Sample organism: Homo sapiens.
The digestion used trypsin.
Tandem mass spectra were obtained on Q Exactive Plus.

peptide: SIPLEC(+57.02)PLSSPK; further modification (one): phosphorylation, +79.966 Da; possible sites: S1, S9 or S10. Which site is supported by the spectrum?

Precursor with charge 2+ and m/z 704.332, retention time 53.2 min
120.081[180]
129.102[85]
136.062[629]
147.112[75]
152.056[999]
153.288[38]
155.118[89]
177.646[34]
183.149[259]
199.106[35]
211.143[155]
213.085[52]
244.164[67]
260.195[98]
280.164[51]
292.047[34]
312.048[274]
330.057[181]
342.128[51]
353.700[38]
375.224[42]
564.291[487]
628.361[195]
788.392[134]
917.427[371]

S(+79.97)IPLEC(+57.02)PLSSPK, with S1 as the site. Modification at S1 explains y10++ at 564.291, y6 at 628.361 and y8 at 917.427; modification at S9 does not. Modification at S1 explains y10++ at 564.291, y6 at 628.361 and y8 at 917.427; modification at S10 does not.

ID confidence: high, 99%
Fragment assignments: 129.102 y1-H2O | 147.112 y1 | 244.164 y2 | 280.164 b3-H3PO4 | 564.291 y10++ | 628.361 y6 | 788.392 y7 | 917.427 y8